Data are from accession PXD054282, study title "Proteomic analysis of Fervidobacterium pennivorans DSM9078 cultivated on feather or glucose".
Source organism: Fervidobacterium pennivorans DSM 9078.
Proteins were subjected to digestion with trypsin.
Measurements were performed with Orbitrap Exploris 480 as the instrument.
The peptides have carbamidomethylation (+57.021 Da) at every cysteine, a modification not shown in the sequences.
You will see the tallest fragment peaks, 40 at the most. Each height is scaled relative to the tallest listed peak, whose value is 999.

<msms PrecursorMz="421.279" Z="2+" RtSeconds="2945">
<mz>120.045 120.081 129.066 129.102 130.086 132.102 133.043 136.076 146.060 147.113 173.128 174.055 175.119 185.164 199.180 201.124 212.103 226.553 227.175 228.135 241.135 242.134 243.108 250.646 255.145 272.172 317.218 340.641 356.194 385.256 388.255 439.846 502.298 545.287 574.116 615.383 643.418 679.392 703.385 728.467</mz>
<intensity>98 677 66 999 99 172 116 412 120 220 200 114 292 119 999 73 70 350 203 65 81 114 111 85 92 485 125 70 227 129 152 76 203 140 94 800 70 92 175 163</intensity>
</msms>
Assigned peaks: [(147.11, "y1"), (317.22, "y3"), (388.26, "y4"), (502.30, "y5"), (615.38, "y6"), (728.47, "y7"), (227.18, "b2"), (129.10, "y1-H2O"), (130.09, "y1-NH3"), (199.18, "a2"), (243.11, "int. NAG"), (356.19, "int. INAG")]
Candidates, best first:
1) LIINAGIK 99%
PTMs: none
Calculated monoisotopic mass: 840.5433 Da
Intensity explained: 48%
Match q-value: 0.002
Protein: Deoxycytidylate deaminase (Ferpe_1138, H9UCJ6)
Residues: 128-135
Protein's organism: Fervidobacterium pennivorans
Precursor neutral mass: 840.543 Da